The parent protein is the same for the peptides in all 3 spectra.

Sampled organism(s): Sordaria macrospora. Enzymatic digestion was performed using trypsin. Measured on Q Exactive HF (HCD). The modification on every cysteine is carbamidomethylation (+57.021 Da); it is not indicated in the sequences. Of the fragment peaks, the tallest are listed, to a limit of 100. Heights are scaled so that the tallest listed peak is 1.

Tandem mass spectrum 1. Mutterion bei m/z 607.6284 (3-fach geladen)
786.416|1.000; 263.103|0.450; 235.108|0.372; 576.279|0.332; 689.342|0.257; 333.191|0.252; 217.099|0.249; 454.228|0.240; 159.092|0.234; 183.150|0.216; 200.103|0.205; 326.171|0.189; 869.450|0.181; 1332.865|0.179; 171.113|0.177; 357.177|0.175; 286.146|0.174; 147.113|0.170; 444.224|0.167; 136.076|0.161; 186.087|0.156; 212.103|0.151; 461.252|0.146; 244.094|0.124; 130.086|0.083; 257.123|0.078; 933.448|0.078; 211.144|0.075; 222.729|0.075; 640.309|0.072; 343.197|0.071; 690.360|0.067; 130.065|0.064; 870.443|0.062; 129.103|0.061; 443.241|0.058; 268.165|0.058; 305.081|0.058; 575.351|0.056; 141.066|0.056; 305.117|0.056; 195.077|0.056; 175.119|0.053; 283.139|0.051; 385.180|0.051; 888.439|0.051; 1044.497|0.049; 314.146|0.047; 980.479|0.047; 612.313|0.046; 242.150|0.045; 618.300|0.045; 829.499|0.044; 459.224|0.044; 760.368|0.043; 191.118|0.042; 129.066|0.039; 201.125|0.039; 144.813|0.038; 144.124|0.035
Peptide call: FDLGAGGAAQM[Oxidation]PLDQWK
Reliability: 99%
Other contenders: none in contention
What each peak is:
786.42: y6
263.10: b2
235.11: a2
576.28: y4
333.19: y2
454.23: internal PLDQ
159.09: immonium W
183.15: internal PL-CO
200.10: internal AQ
326.17: internal PLD
869.45: y7-CH4SO
171.11: internal LG
357.18: internal LDQ
147.11: y1
444.22: y3-NH3
186.09: internal GAG
461.25: y3
244.09: internal DQ
130.09: y1-NH3
257.12: internal AGGA
933.45: y7
211.14: internal PL
640.31: internal PLDQW
129.10: y1-H2O
443.24: y3-H2O
242.15: internal LGA
760.37: b9
129.07: internal GA

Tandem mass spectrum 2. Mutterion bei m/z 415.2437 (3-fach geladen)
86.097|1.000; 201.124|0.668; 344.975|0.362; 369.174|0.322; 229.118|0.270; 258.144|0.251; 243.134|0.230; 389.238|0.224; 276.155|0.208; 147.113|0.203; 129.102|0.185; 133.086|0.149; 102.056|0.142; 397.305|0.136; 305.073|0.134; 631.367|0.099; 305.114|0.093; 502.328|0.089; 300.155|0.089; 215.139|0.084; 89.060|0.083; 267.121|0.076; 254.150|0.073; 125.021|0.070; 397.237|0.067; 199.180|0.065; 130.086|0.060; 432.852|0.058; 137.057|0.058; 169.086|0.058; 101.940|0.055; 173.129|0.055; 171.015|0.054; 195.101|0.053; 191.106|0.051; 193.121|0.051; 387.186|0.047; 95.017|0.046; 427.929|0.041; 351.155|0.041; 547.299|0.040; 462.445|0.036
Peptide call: DLASLLEILEK
Reliability: 99%
Other contenders: none in contention
What each peak is:
86.10: immonium L/I
201.12: a2
369.17: b4-H2O
229.12: b2
258.14: y2-H2O
243.13: internal LE
389.24: y3
276.16: y2
147.11: y1
129.10: y1-H2O
102.06: immonium E
631.37: y5
502.33: y4
300.16: b3
215.14: internal LE-CO
130.09: y1-NH3
387.19: b4

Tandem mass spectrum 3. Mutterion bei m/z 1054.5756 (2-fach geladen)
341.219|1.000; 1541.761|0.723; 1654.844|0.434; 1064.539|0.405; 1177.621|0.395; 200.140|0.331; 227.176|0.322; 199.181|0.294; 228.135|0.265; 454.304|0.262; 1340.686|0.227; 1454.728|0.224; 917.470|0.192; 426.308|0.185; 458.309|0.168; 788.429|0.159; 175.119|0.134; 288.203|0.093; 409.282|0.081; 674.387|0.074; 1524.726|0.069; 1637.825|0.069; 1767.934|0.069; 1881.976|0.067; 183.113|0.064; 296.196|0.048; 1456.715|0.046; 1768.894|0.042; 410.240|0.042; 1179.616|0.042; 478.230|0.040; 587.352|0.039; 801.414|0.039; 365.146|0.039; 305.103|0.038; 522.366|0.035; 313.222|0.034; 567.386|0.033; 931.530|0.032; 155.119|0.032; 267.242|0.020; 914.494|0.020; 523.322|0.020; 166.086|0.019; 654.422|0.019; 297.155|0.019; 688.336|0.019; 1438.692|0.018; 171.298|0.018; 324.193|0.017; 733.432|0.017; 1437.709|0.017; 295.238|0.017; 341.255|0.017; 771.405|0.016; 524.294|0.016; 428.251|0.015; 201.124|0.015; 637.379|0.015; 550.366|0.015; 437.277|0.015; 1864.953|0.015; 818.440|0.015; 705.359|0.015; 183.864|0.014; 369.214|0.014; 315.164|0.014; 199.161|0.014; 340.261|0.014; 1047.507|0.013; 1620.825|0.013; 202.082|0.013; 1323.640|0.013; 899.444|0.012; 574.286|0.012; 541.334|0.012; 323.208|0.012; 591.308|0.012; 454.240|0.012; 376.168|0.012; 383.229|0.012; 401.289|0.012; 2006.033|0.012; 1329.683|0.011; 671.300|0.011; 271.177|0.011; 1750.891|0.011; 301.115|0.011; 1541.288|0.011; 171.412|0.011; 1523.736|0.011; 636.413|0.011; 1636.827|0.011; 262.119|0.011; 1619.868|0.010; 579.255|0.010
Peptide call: LINILSNYLFENSEGIIR
Reliability: 99%
Other contenders: none in contention
What each peak is:
341.22: b3
1541.76: y13
1654.84: y14
1064.54: y9
1177.62: y10
200.14: internal IN-CO
227.18: b2
199.18: a2
228.14: internal IN
454.30: b4
1340.69: y11
1454.73: y12
917.47: y8
426.31: a4
458.31: y4
788.43: y7
175.12: y1
288.20: y2
674.39: y6
1524.73: y13-NH3
1637.83: y14-NH3
1767.93: y15
1881.98: y16
183.11: internal LS-H2O
478.23: internal LSNY
587.35: y5
365.15: internal SNY
313.22: a3
567.39: b5
931.53: b8
914.49: b8-NH3
654.42: b6
297.16: internal LSN-H2O
324.19: b3-NH3
1437.71: y12-NH3
771.41: y7-NH3
428.25: internal NILS
201.12: internal LS
550.37: b5-NH3
437.28: b4-NH3
1864.95: y16-NH3
315.16: internal LSN
1047.51: y9-NH3
202.08: internal SN
323.21: b3-H2O
401.29: y3
271.18: y2-NH3
1750.89: y15-NH3
636.41: b6-H2O
1636.83: y14-H2O

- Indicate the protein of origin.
  Eukaryotic translation initiation factor 3 subunit C (NIP1, A0A8S8ZJD4).

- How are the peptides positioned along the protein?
  FDLGAGGAAQMPLDQWK (315-331), DLASLLEILEK (336-346), LINILSNYLFENSEGIIR (493-510).

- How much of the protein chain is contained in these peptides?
  Coverage = 46/876 residues = 5%.